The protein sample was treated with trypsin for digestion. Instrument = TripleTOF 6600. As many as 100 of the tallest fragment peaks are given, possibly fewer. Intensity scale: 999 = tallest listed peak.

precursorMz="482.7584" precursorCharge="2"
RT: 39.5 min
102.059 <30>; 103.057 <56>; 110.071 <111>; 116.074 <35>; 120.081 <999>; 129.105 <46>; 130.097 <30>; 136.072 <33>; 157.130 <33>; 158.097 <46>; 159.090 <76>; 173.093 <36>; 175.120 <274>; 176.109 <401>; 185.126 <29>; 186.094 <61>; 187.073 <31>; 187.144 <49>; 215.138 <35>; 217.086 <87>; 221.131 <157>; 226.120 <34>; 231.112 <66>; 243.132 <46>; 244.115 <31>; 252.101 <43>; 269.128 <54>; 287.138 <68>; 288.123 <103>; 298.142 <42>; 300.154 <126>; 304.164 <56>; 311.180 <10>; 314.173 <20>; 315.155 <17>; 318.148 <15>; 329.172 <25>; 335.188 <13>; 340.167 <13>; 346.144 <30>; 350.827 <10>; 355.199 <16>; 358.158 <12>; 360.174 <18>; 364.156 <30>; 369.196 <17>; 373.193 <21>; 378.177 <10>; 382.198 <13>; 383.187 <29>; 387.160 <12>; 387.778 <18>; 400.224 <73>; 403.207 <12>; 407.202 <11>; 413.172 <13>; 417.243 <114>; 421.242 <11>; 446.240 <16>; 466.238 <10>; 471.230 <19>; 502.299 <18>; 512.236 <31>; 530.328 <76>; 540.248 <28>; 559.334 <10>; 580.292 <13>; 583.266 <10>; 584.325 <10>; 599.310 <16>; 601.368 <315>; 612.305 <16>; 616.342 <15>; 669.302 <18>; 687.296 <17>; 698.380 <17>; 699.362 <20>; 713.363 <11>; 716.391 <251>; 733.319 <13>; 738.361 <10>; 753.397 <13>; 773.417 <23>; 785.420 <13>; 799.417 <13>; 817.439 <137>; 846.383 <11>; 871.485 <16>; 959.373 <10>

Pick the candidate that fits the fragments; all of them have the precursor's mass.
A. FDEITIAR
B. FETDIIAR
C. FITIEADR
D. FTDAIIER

FTDAIIER, candidate D. b and y ions that find a matching peak: 2 for A, 2 for B, 2 for C and 8 for D.

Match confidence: 99%
Assignments:
mz,ion
120.081,F immonium
601.368,y(5)
175.120,y(1)
716.391,y(6)
221.131,a(2)
817.439,y(7)
300.154,DAI internal
417.243,y(3)
530.328,y(4)
400.224,y(3)-NH3
287.138,y(2)-NH3
231.112,b(2)-H2O
304.164,y(2)
243.132,IE internal
215.138,IE-CO internal
187.073,DA internal
364.156,b(3)
346.144,b(3)-H2O
699.362,y(6)-NH3
698.380,y(6)-H2O
799.417,y(7)-H2O